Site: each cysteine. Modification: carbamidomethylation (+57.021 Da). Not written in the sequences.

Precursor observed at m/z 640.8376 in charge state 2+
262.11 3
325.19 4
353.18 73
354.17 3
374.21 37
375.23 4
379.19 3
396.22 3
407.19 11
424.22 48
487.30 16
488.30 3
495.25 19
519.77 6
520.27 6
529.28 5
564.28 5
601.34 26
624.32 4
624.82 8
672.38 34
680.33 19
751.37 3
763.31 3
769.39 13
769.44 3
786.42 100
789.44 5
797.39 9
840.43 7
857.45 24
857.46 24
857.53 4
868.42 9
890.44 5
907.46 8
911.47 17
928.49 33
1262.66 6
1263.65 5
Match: (pyro)-QLQAANANIGAAR (99%)
Modified residues: cyclisation to pyroglutamate on the N-terminus | Chemical formula: C53H89N19O18 | Precursor error: -2.1 ppm | Bond coverage: 7 of 12 | Protein match: Outer membrane efflux protein (CCNA_00849, A0A0H3C7Y7)
Ions assigned:
| m/z | ion |
|---|---|
| 325.19 | a3 |
| 353.18 | b3 |
| 374.21 | y4 |
| 396.22 | a4 |
| 407.19 | b4-17 |
| 424.22 | b4 |
| 487.30 | y5 |
| 495.25 | b5 |
| 520.27 | y11-17^2 |
| 601.34 | y6 |
| 672.38 | y7 |
| 680.33 | b7 |
| 769.39 | y8-17 |
| 786.42 | y8 |
| 840.43 | y9-17 |
| 857.46 | y9 |
| 890.44 | b9-17 |
| 907.46 | b9 |
| 911.47 | y10-17 |
| 928.49 | y10 |

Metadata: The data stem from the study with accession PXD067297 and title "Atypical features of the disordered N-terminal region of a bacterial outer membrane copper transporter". Taxonomy: Caulobacter vibrioides NA1000. Experimental condition: strain: NA1000; medium: PYE. The digesting enzyme was trypsin. Source instrument: timsTOF Pro.